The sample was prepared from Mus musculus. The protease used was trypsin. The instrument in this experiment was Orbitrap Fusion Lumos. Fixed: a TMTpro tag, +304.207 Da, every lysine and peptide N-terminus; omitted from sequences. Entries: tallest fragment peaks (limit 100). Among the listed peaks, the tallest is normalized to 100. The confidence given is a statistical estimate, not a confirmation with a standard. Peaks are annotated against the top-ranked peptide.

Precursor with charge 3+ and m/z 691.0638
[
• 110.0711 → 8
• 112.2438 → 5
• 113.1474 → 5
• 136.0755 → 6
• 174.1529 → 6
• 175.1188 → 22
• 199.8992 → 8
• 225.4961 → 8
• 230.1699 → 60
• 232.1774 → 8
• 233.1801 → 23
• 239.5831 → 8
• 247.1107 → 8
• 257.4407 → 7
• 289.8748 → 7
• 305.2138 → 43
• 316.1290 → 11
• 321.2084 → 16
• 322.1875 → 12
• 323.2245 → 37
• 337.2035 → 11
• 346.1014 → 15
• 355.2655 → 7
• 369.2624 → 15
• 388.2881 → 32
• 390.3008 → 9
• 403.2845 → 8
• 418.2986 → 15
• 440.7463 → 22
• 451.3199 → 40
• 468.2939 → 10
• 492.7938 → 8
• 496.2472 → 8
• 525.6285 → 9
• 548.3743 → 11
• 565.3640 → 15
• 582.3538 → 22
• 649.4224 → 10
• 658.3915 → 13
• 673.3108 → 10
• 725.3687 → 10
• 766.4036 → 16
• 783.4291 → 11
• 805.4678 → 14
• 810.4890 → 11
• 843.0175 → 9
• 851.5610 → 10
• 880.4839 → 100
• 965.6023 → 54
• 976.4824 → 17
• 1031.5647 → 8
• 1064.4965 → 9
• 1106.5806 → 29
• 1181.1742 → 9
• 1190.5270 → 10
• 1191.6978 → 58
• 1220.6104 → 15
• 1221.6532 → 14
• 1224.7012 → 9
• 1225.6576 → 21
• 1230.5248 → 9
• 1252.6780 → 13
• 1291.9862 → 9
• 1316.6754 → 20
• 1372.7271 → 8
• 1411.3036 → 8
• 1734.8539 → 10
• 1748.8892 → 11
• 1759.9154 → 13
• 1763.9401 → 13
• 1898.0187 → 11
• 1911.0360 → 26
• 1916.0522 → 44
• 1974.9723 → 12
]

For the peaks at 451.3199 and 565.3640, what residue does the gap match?
Gap: 114.0441 | Match: asparagine (N) | Residue mass: 114.0429

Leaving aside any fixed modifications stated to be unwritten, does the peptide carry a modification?
Yes, modified as follows: dioxidation on W7.

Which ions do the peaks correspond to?
y1 +K	451.3199
y2 +N	565.3640
y3 +W[+31.9898]	783.4291
y4 +P	880.4839
y4(2+)	440.7463
y6 +PE	1106.5806
b1(2+) +K	369.2624
b2 +N	851.5610
b3 +N	965.6023
b5 +PE	1191.6978
y3-17	766.4036
tag ion	305.2138

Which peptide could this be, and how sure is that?
KNNPEPW[+31.9898]NK [fairly high]

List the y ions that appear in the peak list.
y1, y2, y3, y4 and y6.

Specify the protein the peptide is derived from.
Cytochrome c oxidase subunit NDUFA4 (Ndufa4, Q62425), residues 48 to 56.

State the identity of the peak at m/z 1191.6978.
m/z 1191.6978 = b5; the first 5 residues (KNNPE), charge 1+.

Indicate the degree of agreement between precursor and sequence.
Error +0.8 ppm vs. calculated m/z 691.0633.